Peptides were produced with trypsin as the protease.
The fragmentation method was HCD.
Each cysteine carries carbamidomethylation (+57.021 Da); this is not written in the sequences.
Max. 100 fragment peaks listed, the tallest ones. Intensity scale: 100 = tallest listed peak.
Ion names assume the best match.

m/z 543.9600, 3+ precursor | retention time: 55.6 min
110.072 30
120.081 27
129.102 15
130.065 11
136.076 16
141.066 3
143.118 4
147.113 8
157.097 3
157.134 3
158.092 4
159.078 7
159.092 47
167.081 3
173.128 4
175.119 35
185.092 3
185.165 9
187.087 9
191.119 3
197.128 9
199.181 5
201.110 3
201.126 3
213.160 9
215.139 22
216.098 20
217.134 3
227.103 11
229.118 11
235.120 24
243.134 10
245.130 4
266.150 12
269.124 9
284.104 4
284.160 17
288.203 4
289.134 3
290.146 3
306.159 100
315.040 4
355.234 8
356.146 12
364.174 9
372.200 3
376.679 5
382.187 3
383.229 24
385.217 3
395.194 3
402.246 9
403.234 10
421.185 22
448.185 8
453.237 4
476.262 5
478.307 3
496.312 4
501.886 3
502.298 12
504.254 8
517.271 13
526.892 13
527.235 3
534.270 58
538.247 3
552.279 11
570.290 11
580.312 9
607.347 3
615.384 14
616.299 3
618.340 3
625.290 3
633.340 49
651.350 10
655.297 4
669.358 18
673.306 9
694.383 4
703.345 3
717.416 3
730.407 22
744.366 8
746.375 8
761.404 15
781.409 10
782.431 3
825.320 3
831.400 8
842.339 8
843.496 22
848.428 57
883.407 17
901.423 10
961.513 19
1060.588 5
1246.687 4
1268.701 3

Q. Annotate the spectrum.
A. 175.119 [y1 +R] | 306.159 [y2 +M] | 421.185 [y3 +D] | 534.270 [y4 +I] | 633.340 [y5 +V] | 761.404 [y6 +Q] | 848.428 [y7 +S] | 961.513 [y8 +I] | 1060.588 [y9 +V] | 1246.687 [y11 +SV] | 159.078 [b2 +AS] | 570.290 [b6] | 669.358 [b7 +V] | 782.431 [b8 +I] | 158.092 [y1-NH3] | 289.134 [y2-NH3] | 744.366 [y6-NH3] | 372.200 [y6-H2O(2+)] | 831.400 [y7-NH3] | 141.066 [b2-H2O] | 269.124 [b3-H2O] | 552.279 [b6-H2O] | 651.350 [b7-H2O] | 266.150 [int. PSV-H2O] | 284.160 [int. PSV] | 383.229 [int. PSVV] | 496.312 [int. PSVVI]

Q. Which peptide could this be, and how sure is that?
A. {"ASQPSVVISQVIDMR": 0.99}

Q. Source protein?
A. Serine/threonine-protein kinase MRCK alpha (CDC42BPA, Q5VT25), residues 1123 to 1137.

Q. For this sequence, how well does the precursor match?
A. m/z (calc) = 543.9591; error = +1.6 ppm.